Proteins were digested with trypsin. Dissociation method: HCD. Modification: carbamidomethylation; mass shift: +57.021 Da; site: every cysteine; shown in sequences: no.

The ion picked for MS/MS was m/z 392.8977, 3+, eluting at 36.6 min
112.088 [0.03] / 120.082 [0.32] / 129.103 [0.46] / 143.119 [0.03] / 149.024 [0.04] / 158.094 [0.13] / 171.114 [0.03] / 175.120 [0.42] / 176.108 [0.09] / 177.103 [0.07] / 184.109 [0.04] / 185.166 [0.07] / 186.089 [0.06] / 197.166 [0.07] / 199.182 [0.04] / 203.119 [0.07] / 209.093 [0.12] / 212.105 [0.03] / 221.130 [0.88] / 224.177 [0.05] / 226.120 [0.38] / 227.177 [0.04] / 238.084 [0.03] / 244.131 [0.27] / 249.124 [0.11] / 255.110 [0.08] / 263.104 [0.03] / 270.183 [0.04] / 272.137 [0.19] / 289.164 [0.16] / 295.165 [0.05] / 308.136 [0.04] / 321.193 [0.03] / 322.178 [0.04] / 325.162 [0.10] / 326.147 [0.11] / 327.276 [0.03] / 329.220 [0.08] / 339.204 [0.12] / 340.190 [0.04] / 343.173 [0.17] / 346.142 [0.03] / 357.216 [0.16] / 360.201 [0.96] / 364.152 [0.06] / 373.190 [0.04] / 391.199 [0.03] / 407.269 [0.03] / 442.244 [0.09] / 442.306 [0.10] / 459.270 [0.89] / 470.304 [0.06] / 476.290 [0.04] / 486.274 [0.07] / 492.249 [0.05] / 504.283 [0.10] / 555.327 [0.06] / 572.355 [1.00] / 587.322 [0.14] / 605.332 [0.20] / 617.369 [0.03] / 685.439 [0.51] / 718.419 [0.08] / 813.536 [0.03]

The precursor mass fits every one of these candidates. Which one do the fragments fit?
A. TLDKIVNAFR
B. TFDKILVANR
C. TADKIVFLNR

Chosen: B (TFDKILVANR).

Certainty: 99%
Peak annotations:
y5	572.36
y3	360.20
y4	459.27
a2	221.13
y6	685.44
y1	175.12
F immonium	120.08
DK internal	244.13
b5	605.33
y2-NH3	272.14
y3-NH3	343.17
DKI internal	357.22
y2	289.16
b5-H2O	587.32
y1-NH3	158.09
b2	249.12
FDKI internal	504.28
y4-NH3	442.24
b6	718.42
y5-NH3	555.33
b3	364.15
AN internal	186.09
b4	492.25
IL internal	227.18
IL-CO internal	199.18
y7++	407.27
y7	813.54
VA-CO internal	143.12
R-NH3 immonium	112.09
b3-H2O	346.14
VA internal	171.11
FDK internal	391.20
FD internal	263.10